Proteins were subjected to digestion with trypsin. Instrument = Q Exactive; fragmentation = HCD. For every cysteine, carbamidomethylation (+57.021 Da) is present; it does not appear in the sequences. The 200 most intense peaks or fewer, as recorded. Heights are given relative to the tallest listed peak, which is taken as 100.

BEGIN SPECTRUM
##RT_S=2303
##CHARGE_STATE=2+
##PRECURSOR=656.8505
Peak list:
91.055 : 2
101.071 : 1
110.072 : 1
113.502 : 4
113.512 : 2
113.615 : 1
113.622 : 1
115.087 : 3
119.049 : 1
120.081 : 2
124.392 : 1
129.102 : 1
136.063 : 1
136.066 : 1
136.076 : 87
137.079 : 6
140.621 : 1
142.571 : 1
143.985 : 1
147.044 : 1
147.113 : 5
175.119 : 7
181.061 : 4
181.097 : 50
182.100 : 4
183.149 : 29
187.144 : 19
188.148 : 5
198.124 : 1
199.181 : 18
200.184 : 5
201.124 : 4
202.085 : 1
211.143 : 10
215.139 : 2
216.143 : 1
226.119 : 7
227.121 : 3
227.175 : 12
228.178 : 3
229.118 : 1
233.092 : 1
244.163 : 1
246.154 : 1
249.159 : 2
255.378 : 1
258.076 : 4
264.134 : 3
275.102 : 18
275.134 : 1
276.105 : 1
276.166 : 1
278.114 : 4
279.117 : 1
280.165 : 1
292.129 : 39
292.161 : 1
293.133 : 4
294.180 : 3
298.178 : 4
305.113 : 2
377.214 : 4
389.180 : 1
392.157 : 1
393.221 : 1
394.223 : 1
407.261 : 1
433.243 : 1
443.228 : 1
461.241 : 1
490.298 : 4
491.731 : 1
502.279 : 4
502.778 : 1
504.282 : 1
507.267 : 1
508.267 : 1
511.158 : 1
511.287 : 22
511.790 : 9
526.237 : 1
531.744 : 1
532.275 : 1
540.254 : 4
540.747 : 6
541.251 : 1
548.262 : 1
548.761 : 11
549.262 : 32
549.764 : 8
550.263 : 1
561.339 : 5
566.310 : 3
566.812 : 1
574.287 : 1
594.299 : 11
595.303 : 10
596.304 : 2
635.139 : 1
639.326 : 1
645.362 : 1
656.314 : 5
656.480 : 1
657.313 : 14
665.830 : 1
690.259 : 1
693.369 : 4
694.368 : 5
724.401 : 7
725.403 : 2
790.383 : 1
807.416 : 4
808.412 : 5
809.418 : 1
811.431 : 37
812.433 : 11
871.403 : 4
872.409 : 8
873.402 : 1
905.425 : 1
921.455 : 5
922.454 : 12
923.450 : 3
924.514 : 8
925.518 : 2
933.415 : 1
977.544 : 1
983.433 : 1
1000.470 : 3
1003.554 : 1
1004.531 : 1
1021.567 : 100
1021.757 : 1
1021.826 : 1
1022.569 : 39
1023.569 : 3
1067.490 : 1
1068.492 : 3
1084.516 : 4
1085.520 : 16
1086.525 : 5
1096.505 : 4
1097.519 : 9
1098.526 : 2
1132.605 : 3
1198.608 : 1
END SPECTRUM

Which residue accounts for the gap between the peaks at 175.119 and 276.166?
The residue mass of threonine (T) is 101.048, which matches the gap of 101.047.

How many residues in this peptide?
The peptide has 11 residues.

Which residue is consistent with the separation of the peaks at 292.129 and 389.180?
The residue mass of proline (P) is 97.053, which matches the gap of 97.051.

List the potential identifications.
#1 YQPISYALTTR (0.99)

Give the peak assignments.
1021.567 (y9), 136.076 (Imm-Y), 292.129 (b2), 1022.569 (y9 M+1), 811.431 (y7), 183.149 (internal-PI-CO), 511.287 (y9(2+)), 187.144 (internal-LT-CO), 275.102 (b2-NH3), 812.433 (y7 M+1), 211.143 (internal-PI), 511.790 (y9(2+) M+1), 924.514 (y8), 175.119 (y1), 226.119 (internal-QP), 724.401 (y6), 137.079 (Imm-Y M+1), 561.339 (y5), 188.148 (internal-LT-CO M+1), 298.178 (internal-PIS), 490.298 (y4), 201.124 (internal-IS), 293.133 (b2 M+1), 502.279 (y9-H2O(2+)), 377.214 (y3), 1023.569 (y9 M+2), 264.134 (a2), 1132.605 (y10-NH3), 227.121 (internal-QP M+1), 566.310 (y10-H2O(2+)), 925.518 (y8 M+1), 725.403 (y6 M+1), 215.139 (internal-LT), 566.812 (y10-H2O(2+) M+1), 198.124 (internal-QP-CO), 532.275 (internal-PISYA), 1004.531 (y9-NH3), 276.105 (b2-NH3 M+1), 276.166 (y2), 461.241 (internal-PISY), 1003.554 (y9-H2O), 502.778 (y9-H2O(2+) M+1), 101.071 (Imm-Q), 389.180 (b3), 645.362 (internal-PISYAL), 280.165 (internal-PIS-H2O)

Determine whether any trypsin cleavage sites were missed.
Zero missed sites.

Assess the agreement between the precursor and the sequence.
Since the calculated m/z is 656.8484, the error works out to +3.2 ppm.

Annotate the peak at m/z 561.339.
The ion observed at m/z 561.339 is y5. It represents the last 5 residues (ALTTR), charge 1+.

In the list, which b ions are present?
b2 and b3.